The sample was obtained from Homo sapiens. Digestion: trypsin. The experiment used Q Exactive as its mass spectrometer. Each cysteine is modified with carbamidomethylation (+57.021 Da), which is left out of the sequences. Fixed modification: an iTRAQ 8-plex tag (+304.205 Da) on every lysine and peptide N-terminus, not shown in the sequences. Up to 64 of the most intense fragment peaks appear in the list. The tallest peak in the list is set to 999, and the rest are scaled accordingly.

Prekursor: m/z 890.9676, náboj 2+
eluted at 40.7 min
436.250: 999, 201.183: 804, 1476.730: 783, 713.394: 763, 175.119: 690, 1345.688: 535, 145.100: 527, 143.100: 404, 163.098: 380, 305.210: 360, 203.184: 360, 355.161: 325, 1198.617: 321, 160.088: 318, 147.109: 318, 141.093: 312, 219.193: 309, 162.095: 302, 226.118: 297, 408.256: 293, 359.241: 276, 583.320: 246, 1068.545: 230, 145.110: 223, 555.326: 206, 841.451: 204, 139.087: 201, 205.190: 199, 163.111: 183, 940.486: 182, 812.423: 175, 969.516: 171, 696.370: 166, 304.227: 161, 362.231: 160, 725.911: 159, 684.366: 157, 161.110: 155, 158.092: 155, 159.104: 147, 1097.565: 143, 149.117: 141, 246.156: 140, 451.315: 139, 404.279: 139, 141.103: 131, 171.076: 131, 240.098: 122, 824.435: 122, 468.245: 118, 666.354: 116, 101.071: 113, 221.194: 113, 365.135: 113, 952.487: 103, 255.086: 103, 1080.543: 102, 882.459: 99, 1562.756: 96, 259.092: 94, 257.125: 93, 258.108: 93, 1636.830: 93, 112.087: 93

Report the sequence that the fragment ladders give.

Precursor m/z 890.9676 at 2+ works out to 1779.921 Da neutral mass.

y ions in order from the C-terminus, measured from water plus a proton (19.018):
y1 175.119: +156.101 = R
y2 246.156: +71.037 = A
y3 359.241: +113.085 = L/I
y? 713.394: +354.153 = unidentified residues
y? 841.451: +128.057 = Q
y? 969.516: +128.065 = Q
y? 1097.565: +128.049 = Q
y? 1198.617: +101.052 = T
y? 1345.688: +147.071 = F
End of the y ladder to MH+: 435.24 = M with the terminal +304.21

Reading from the N-terminal end, the b series starts at a proton (1.007):
b1 436.250: +435.243 = M with the terminal +304.21
b2 583.320: +147.070 = F
b3 684.366: +101.046 = T
b4 812.423: +128.057 = Q
b5 940.486: +128.063 = Q
b6 1068.545: +128.059 = Q

Partial sequence: MFTQQQ<354.153>LAR. Each L may be isoleucine.

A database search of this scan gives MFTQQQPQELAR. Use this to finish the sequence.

354.153 Da is PQE, whose residues add up to 354.154.
The peptide's calculated mass is 1779.924 Da.

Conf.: 99%
Peaks accounted for:
- 175.119: y1
- 246.156: y2
- 359.241: y3
- 713.394: y6
- 841.451: y7
- 969.516: y8
- 1097.565: y9
- 1198.617: y10
- 1345.688: y11
- 436.250: b1
- 583.320: b2
- 684.366: b3
- 812.423: b4
- 940.486: b5
- 1068.545: b6
- 158.092: y1-NH3
- 696.370: y6-NH3
- 824.435: y7-NH3
- 952.487: y8-NH3
- 1080.543: y9-NH3
- 666.354: b3-H2O
- 408.256: a1
- 555.326: a2
- 882.459: precursor-NH3^2+
- 226.118: internal QP
- 240.098: internal QE-H2O
- 257.125: internal QQ
- 258.108: internal QE
- 355.161: internal PQE
- 468.245: internal PQEL
- 101.071: imm(Q)
- 112.087: imm(R-NH3)